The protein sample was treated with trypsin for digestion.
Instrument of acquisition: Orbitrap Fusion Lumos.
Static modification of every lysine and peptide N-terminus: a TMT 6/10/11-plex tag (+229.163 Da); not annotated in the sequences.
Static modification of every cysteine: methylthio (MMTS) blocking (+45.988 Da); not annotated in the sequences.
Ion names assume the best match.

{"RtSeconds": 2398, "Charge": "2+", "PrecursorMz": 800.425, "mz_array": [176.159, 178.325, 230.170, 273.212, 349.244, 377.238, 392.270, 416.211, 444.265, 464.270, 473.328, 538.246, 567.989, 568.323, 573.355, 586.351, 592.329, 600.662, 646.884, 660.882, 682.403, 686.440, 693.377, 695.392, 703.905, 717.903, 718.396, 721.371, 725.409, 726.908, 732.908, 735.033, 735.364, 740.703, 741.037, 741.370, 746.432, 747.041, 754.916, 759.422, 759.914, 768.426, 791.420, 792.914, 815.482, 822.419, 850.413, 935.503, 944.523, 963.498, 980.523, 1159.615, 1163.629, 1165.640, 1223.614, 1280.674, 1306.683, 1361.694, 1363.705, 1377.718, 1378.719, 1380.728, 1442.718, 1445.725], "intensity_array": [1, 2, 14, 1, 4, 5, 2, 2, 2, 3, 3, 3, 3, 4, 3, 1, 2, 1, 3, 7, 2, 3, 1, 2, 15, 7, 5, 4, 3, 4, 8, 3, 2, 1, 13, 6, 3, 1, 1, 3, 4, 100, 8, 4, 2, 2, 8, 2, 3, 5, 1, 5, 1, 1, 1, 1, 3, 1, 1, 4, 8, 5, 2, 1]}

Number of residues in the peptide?
Length: 9 residues.

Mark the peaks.
1223.614 (y_8), 377.238 (b_1 +F), 464.270 (b_2 +S), 592.329 (b_3 +Q), 721.371 (b_4 +E), 850.413 (b_5 +E), 963.498 (b_6 +I), 660.882 (b_7^2 +K), 717.903 (b_8^2 +N), 573.355 (y_3-CH4SO), 686.440 (y_4-CH4SO), 815.482 (y_5-CH4SO), 944.523 (y_6-CH4SO), 1159.615 (y_8-CH4SO), 349.244 (a_1), 693.377 (a_4), 822.419 (a_5), 935.503 (a_6), 768.426 (precursor-CH4SO^2), 791.420 (precursor-H2O^2), 230.170 (intact tag)

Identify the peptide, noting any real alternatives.
FSQEEIKNM[Oxidation] [99%]

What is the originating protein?
Myosin regulatory light chain 11 (Myl11, P97457), residues 131 to 139; it is shared, with other genes numbering 1.